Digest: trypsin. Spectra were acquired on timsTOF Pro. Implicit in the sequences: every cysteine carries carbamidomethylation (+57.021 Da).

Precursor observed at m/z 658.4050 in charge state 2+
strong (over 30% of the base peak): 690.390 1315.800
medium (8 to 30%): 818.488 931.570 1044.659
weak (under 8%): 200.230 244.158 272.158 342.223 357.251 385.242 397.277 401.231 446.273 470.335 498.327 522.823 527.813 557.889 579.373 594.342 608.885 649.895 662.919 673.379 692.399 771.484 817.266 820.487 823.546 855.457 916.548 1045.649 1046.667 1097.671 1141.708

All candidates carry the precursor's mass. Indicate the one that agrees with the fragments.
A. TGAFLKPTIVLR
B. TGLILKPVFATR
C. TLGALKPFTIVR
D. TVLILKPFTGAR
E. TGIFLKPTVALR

B, i.e. TGLILKPVFATR.

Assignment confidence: 99%
Peak annotations: [(272.158, "b3"), (357.251, "a4"), (385.242, "b4"), (397.277, "internal-GLIL"), (401.231, "y7-NH3 2+"), (470.335, "a5"), (498.327, "b5"), (522.823, "y9 2+"), (579.373, "y10 2+"), (649.895, "p-NH3 2+"), (690.390, "y6"), (818.488, "y7"), (931.570, "y8"), (1044.659, "y9"), (1141.708, "b11"), (1315.800, "p")]